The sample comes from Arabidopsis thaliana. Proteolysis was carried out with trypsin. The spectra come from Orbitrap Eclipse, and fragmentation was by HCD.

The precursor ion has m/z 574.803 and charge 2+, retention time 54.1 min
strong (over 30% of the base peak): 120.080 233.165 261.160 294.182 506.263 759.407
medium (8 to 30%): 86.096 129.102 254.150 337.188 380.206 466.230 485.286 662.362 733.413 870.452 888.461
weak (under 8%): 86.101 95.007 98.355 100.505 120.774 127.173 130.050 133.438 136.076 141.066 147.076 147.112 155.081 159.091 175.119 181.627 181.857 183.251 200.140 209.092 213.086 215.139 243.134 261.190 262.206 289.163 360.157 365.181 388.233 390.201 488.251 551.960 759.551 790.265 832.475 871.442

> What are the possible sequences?
FLEPGVPDFK
Assignment confidence: 99%

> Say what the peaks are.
{"Imm-L/I": 86.10, "Imm-F": 120.08, "y1-18": 129.10, "y1": 147.11, "int PG": 155.08, "int PD": 213.09, "int LE-28": 215.14, "a2": 233.17, "int LE": 243.13, "int PGV": 254.15, "b2": 261.16, "y2": 294.18, "int PDF": 360.16, "y7^2+": 380.21, "b3": 390.20, "int PGVPD": 466.23, "y4-18": 488.25, "y4": 506.26, "y6": 662.36, "y7": 759.41, "y8": 888.46}

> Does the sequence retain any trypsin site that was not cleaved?
Zero missed sites.

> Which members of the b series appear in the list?
b2 and b3.

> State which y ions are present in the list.
y1, y2, y4, y6, y7 and y8.

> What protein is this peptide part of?
Cytochrome P450 84A1 (CYP84A1, Q42600), residues 433 to 442 (not unique: other genes encoding it, 2).